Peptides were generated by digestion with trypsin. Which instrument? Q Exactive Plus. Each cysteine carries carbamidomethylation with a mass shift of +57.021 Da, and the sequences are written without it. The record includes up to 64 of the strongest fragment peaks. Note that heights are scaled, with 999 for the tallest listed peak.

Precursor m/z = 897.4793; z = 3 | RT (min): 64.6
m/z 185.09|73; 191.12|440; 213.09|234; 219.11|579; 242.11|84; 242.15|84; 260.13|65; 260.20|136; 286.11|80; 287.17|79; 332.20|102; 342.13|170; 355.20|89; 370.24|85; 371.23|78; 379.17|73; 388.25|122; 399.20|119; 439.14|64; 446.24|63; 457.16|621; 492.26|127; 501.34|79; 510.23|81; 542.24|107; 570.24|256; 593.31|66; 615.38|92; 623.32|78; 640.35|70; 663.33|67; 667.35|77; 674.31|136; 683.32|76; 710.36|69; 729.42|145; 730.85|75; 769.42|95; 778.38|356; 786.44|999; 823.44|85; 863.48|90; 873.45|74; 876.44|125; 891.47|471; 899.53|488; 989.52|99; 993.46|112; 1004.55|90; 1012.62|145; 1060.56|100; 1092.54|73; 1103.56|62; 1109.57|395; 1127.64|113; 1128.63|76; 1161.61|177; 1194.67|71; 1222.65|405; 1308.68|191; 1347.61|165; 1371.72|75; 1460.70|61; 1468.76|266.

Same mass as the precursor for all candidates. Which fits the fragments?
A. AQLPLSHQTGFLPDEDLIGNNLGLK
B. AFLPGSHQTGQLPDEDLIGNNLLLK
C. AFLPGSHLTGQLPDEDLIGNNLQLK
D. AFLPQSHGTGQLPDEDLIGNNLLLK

Final answer: C, AFLPGSHLTGQLPDEDLIGNNLQLK.

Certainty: 99%
Fragment assignments: {"internal PD-CO": 185.09, "a2": 191.12, "internal PD": 213.09, "b2": 219.11, "internal PGS": 242.11, "internal QL": 242.15, "y2": 260.20, "internal GNN": 286.11, "b3": 332.20, "internal PDE": 342.13, "internal LPGS": 355.20, "y3-H2O": 370.24, "internal PGSH": 379.17, "y3": 388.25, "internal IGNN": 399.20, "internal PDED": 457.16, "internal PGSHL": 492.26, "y4": 501.34, "internal PDEDL": 570.24, "internal PGSHLT": 593.31, "y5": 615.38, "internal PDEDLI": 683.32, "b7": 710.36, "y6": 729.42, "y7-NH3": 769.42, "y7": 786.44, "b8": 823.44, "parent-H2O³⁺": 891.47, "y8": 899.53, "y9": 1012.62, "b11-NH3": 1092.54, "b11": 1109.57, "y10": 1127.64, "a12": 1194.67, "b12": 1222.65, "y12": 1371.72, "y13": 1468.76}